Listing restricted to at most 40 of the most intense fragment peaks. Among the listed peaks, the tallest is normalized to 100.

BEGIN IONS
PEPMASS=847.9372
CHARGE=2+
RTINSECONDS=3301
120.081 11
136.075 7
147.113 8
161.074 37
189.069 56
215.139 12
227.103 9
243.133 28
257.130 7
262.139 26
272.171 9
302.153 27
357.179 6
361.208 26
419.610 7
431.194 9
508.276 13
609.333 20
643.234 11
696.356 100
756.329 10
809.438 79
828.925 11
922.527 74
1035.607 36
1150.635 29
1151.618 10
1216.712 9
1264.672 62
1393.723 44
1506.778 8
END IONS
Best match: GMLENDLLLSTFVDK
Reliability: 99%
Runners-up: -
Mods: none
Chemical formula: C75H123N17O25S
Precursor mass error: +0.1 ppm
Matched intensity: 88%
Precursor neutral mass: 1693.860 Da
Assigned peaks: 120.081: immonium F; 147.113: y1; 161.074: a2; 189.069: b2; 215.139: int. LE-CO; 243.133: int. LE; 262.139: y2; 302.153: b3; 357.179: int. LEN; 361.208: y3; 431.194: b4; 508.276: y4; 643.234: b6-NH3; 696.356: y6; 756.329: b7-NH3; 809.438: y7; 922.527: y8; 1035.607: y9; 1150.635: y10; 1264.672: y11; 1393.723: y12

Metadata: Conditions of this sample: material: salivary glands (mature females); extract: soluble protein, trypsin digest. The digesting enzyme was trypsin. Acquired on Q Exactive Plus.